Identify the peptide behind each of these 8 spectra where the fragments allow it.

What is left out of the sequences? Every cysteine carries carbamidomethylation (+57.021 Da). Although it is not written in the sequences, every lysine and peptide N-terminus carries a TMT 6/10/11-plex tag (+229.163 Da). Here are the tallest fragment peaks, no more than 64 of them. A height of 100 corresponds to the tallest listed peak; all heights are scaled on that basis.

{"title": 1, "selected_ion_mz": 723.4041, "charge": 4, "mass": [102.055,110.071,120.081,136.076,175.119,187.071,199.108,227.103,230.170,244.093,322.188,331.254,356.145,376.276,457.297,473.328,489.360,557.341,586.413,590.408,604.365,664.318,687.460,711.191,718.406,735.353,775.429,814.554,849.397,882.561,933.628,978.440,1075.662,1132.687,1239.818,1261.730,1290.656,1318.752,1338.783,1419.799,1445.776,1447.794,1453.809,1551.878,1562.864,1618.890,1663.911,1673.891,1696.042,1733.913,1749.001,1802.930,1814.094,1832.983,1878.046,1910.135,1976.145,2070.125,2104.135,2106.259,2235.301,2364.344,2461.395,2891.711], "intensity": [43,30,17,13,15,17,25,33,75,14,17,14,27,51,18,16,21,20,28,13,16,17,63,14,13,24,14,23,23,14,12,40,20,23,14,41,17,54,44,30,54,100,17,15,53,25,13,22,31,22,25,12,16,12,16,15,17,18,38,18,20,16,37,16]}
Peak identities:
- 376.28: y1 +K
- 489.36: y2 +L
- 590.41: y3 +T
- 687.46: y4 +P
- 1814.09: y12
- 664.32: b4
- 735.35: b5 +A
- 849.40: b6 +N
- 978.44: b7 +E
- 1733.91: b12
- 1832.98: b13 +V
- 102.06: E immonium
- 110.07: H immonium
- 120.08: F immonium
- 230.17: tag ion
Peptide matches:
1) MDSTANEVEAVKVHSFPTLK: confident, 99%
Error: -0.2 ppm; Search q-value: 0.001

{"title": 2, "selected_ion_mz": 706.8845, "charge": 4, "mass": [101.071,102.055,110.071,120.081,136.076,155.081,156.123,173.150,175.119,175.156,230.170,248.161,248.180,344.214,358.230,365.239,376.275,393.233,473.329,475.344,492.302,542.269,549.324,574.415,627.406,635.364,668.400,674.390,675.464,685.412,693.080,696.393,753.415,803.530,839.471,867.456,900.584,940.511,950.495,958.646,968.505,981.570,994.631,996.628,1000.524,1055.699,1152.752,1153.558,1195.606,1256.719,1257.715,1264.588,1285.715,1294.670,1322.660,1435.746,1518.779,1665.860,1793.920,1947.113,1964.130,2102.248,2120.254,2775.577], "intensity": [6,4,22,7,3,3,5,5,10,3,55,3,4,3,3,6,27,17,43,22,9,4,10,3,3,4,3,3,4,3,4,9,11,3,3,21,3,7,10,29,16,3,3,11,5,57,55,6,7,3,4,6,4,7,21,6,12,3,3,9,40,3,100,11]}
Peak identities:
- 376.28: y1 +K
- 475.34: y2 +V
- 574.42: y3 +V
- 675.46: y4 +T
- 1000.52: b8
- 1322.66: b11 +HGQ
- 1435.75: b12 +I
- 1518.78: b13-H2O
- 1294.67: a11
- 101.07: Q immonium
- 102.06: E immonium
- 110.07: H immonium
- 230.17: tag ion
Peptide matches:
1) RGAGM[+15.9949]PGQHGQITQQELDTVVK: fairly confident, 90%
Error: +0.8 ppm; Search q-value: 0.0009

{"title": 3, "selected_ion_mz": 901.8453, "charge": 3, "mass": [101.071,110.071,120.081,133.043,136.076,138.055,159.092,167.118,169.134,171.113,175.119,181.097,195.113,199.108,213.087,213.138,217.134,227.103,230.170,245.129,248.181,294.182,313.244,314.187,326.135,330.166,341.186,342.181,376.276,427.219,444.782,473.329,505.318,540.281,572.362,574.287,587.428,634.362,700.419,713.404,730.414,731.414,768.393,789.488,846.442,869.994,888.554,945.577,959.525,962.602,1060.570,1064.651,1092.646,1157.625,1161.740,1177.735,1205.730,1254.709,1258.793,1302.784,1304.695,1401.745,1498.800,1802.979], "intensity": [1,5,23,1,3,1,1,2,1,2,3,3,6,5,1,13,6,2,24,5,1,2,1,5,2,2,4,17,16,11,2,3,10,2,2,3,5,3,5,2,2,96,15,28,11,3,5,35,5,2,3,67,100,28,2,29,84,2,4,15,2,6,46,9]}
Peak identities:
- 376.28: y1 +K
- 505.32: y2 +E
- 634.36: y3 +E
- 731.41: y4 +P
- 846.44: y5 +D
- 959.53: y6 +L
- 1060.57: y7 +T
- 1157.63: y8 +P
- 1304.70: y9 +F
- 1401.75: y10 +P
- 1498.80: y11 +P
- 587.43: b1 +K
- 789.49: b3 +SD
- 888.55: b4 +V
- 444.78: b4^2
- 945.58: b5 +G
- 1092.65: b6 +F
- 1205.73: b7 +L
- 1302.78: b8 +P
- 700.42: b9^2 +P
- 713.40: y4-H2O
- 1064.65: a6
- 1177.74: a7
- 167.12: internal PP-CO
- 171.11: internal PT-CO
- 181.10: internal PT-H2O
- 195.11: internal PP
- 199.11: internal PT
- 213.09: internal DP
- 217.13: internal PF-CO
- 227.10: internal PE
- 245.13: internal PF
- 330.17: internal TLD
- 342.18: internal PPF
- 427.22: internal PTLD
- 540.28: internal PPFPT
- 120.08: F immonium
- 230.17: tag ion
Peptide matches:
1) KSDVGFLPPFPTLDPEEK: confident, 99%
Error: +0.0 ppm; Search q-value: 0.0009

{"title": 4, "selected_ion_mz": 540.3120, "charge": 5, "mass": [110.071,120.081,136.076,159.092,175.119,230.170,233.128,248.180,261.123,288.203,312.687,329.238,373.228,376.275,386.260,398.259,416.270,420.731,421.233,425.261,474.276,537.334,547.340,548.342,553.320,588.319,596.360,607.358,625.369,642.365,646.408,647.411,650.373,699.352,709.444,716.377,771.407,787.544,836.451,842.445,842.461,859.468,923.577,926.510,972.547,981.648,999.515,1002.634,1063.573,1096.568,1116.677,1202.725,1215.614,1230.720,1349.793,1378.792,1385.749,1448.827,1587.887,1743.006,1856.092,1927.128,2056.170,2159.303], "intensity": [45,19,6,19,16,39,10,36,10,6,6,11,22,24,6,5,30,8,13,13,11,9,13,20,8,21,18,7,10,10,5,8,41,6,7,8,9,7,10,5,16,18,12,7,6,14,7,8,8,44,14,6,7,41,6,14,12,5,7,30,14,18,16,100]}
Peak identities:
- 376.28: y1 +K
- 981.65: y4 +KFT
- 1385.75: y7 +CED
- 1743.01: y8 +K
- 1856.09: y9 +I
- 1927.13: y10 +A
- 2056.17: y11 +E
- 329.24: b1 +V
- 416.27: b2 +S
- 642.37: b4 +PE
- 771.41: b5 +E
- 842.45: b6 +A
- 398.26: b2-H2O
- 120.08: F immonium
- 230.17: tag ion
Peptide matches:
1) VSPEEAIKCEDKFTK: confident, 99%
Error: +0.2 ppm; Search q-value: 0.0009

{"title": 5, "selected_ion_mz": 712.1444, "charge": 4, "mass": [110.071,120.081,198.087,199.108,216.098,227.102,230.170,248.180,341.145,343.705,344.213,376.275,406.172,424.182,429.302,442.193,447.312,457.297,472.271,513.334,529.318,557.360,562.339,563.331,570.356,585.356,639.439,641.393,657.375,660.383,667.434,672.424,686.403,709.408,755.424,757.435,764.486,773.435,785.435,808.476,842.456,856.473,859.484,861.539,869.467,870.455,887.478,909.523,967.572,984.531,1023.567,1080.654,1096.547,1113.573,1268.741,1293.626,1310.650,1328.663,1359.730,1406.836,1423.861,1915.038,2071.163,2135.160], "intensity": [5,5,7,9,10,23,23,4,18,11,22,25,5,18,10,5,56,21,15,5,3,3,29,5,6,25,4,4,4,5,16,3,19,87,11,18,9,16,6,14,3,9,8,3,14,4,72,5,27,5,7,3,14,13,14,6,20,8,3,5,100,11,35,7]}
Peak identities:
- 376.28: y1 +K
- 513.33: y2 +H
- 570.36: y3 +G
- 641.39: y4 +A
- 529.32: b3 +EVA
- 657.38: b4 +Q
- 785.44: b5 +Q
- 856.47: b6 +A
- 757.44: a5
- 110.07: H immonium
- 230.17: tag ion
Peptide matches:
1) EVAQQAVDADVHAVGISTLAAGHK: fairly confident, 90%
Error: -0.5 ppm; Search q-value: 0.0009

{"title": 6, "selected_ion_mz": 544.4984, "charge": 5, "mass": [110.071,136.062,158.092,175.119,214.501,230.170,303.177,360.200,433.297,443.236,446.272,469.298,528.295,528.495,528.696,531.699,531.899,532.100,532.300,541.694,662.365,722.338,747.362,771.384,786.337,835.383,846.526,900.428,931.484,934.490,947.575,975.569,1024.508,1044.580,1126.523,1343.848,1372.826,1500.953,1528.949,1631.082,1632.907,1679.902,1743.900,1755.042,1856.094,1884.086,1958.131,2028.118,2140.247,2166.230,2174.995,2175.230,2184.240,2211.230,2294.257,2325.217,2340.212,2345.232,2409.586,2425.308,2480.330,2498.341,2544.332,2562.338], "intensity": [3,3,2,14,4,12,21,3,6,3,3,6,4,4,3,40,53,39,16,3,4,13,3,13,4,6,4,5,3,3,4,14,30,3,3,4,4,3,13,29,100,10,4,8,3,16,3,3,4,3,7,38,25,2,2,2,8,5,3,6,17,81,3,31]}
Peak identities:
- 175.12: y1 +R
- 360.20: y3 +AN
- 835.38: y7
- 1743.90: y13
- 846.53: b3 +MKQ
- 975.57: b4 +E
- 1528.95: b7 +PVK
- 1755.04: b9 +PE
- 1884.09: b10 +E
- 2544.33: b16
- 158.09: y1-NH3
- 443.24: y4-CH4SO
- 771.38: y7-CH4SO
- 900.43: y8-CH4SO
- 1126.52: y10-CH4SO
- 1679.90: y13-CH4SO
- 2294.26: y16-CH4SO
- 947.58: a4
- 1500.95: a7
- 1856.09: a10
- 531.70: precursor-CH4SO^5
- 230.17: tag ion
- 531.90: precursor-CH4SO^5 iso1
- 532.10: precursor-CH4SO^5 iso2
- 532.30: precursor-CH4SO^5 iso3
Peptide matches:
1) MKQEPVKPEEGRDM[+15.9949]ANR: fairly confident, 90%
Error: -0.2 ppm; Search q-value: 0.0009

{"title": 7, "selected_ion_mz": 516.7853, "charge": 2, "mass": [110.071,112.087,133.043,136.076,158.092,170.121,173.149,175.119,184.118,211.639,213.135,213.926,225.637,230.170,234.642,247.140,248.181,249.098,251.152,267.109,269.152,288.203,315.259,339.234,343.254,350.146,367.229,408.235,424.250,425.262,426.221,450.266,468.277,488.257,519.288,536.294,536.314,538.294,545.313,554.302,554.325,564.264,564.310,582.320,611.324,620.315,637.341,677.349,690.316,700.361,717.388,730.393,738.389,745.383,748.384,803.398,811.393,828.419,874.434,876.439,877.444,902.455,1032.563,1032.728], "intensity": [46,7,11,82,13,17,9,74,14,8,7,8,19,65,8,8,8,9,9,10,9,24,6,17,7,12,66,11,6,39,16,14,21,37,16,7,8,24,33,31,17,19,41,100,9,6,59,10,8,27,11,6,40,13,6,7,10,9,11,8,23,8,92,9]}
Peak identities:
- 175.12: y1 +R
- 488.26: y4 +QGQ
- 690.32: y6 +SD
- 343.25: b1 +I
- 545.31: b3 +SD
- 730.39: b5 +QG
- 158.09: y1-NH3
- 315.26: a1
- 1032.56: precursor
- 112.09: R-NH3 immonium
- 230.17: tag ion
Peptide matches:
1) ISDQGQR: leaning, 80%

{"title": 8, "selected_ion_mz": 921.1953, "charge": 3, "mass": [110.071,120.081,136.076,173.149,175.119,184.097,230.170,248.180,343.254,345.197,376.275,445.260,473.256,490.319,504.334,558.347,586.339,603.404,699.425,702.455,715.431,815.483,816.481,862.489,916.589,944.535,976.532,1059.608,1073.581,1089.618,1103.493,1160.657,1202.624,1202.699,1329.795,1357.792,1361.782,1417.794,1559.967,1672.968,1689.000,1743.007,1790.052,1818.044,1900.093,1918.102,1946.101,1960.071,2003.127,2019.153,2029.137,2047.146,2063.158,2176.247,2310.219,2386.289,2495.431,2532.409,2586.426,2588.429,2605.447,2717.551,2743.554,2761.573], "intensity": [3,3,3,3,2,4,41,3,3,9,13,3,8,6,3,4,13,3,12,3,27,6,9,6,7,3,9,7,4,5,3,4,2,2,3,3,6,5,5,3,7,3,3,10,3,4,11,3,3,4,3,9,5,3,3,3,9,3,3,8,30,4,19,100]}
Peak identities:
- 376.28: y1 +K
- 490.32: y2 +N
- 715.43: y4 +PQ
- 816.48: y5 +T
- 944.54: y6 +Q
- 1073.58: y7 +E
- 1202.62: y8 +E
- 1672.97: y10 +LK
- 1900.09: y12 +NL
- 2063.16: y13 +Y
- 2176.25: y14 +I
- 345.20: b1 +D
- 473.26: b2 +Q
- 586.34: b3 +L
- 699.43: b4 +I
- 862.49: b5 +Y
- 976.53: b6 +N
- 1089.62: b7 +L
- 1202.70: b8 +L
- 1559.97: b9 +K
- 1689.00: b10 +E
- 1818.04: b11 +E
- 1946.10: b12 +Q
- 2047.15: b13 +T
- 2386.29: b16 +PQN
- 2029.14: b13-H2O
- 445.26: a2
- 558.35: a3
- 1790.05: a11
- 1918.10: a12
- 2019.15: a13
- 2761.57: precursor
- 136.08: Y immonium
- 230.17: tag ion
Peptide matches:
1) DQLIYNLLKEEQTPQNK: confident, 99%
Error: +0.4 ppm; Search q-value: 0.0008

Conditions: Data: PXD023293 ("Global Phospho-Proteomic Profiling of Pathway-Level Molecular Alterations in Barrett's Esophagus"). This one is from Homo sapiens. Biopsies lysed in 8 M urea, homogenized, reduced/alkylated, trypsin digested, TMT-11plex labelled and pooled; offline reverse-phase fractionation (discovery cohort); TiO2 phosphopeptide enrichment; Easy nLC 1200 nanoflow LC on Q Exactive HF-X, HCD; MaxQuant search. The sample was digested using trypsin. Measured on Q Exactive HF-X. Note that fragments of known charge are reported as if singly charged.